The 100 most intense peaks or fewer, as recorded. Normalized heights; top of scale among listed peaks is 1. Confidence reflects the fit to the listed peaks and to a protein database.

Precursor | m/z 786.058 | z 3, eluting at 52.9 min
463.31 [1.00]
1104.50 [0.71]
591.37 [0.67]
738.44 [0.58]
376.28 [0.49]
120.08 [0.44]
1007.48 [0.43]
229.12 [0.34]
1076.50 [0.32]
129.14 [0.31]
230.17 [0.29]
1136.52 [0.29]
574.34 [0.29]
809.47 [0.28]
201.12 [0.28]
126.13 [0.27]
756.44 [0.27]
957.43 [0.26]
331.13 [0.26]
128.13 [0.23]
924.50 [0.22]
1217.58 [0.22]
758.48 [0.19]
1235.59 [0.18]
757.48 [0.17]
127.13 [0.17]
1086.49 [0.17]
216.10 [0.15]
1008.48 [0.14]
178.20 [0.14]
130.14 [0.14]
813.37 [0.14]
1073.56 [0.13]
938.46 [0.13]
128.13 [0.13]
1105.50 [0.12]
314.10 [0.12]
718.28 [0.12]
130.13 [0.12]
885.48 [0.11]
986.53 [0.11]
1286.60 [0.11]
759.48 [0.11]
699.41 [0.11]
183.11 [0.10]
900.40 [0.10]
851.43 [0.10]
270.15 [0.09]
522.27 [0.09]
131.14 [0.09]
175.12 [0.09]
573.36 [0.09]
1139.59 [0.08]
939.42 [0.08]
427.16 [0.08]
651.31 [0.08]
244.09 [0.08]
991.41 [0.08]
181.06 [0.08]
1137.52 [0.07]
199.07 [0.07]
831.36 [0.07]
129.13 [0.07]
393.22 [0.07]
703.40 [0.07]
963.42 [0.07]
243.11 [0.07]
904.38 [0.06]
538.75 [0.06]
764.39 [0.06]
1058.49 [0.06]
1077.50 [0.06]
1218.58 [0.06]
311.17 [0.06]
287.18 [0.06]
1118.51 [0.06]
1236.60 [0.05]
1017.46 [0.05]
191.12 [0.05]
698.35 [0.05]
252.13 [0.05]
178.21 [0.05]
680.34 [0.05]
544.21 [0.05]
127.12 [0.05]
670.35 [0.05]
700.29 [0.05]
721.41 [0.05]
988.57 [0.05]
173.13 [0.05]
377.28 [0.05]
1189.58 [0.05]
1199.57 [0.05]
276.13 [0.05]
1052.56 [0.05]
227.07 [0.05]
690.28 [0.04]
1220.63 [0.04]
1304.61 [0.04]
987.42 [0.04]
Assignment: LSSVSSHDSGFISQDAFQSK[TMT6plex] [high, 99%]
Modifications: a TMT 6/10/11-plex tag on K20
Molecular formula: C99[13C]4H159N26[15N]O36
Intensity explained: 66%
Bonds covered: 14 of 19
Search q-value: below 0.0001
Protein match: Protein MTSS 1 (Mtss1, Q8R1S4)
Neutral mass: 2355.152 Da
Assigned peaks: 120.08 = F immonium; 126.13 = tag reporter; 127.12 = tag reporter; 127.13 = tag reporter; 128.13 = tag reporter; 128.13 = tag reporter; 129.13 = tag reporter; 129.14 = tag reporter; 130.13 = tag reporter; 130.14 = tag reporter; 131.14 = tag reporter; 173.13 = a2+; 183.11 = b2-H2O+; 201.12 = b2+; 216.10 = int SQ; 230.17 = tag ion; 244.09 = int QD; 270.15 = b3-H2O+; 276.13 = int FQ; 287.18 = y3-H2O++; 331.13 = int SQD; 376.28 = y1+; 377.28 = y1+ 13C; 427.16 = int SSHD; 463.31 = y2+; 573.36 = y3-H2O+; 574.34 = y3-NH3+; 591.37 = y3+; 670.35 = a7+; 680.34 = b7-H2O+; 698.35 = b7+; 721.41 = y4-NH3+; 738.44 = y4+; 809.47 = y5+; 813.37 = b8+; 900.40 = b9+; 924.50 = y6+; 939.42 = b10-H2O+; 957.43 = b10+; 1052.56 = y7+; 1076.50 = a11+; 1077.50 = a11+ 13C; 1086.49 = b11-H2O+; 1104.50 = b11+; 1105.50 = b11+ 13C; 1139.59 = y8+; 1189.58 = a12+; 1199.57 = b12-H2O+; 1217.58 = b12+; 1218.58 = b12+ 13C; 1286.60 = b13-H2O+; 1304.61 = b13+

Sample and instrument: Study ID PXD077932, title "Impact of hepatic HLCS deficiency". Organism: Mus musculus. Recorded for this sample: run type: fraction series; material: liver; genotype: Hlcs floxed; time: 24 h fasted; tmt mix: eGFP-injected control and iCre-injected Hlcs liver knockout; fraction: 16. Proteolysis: trypsin. Peptides were fragmented with HCD and the spectra were recorded on Orbitrap Fusion Lumos.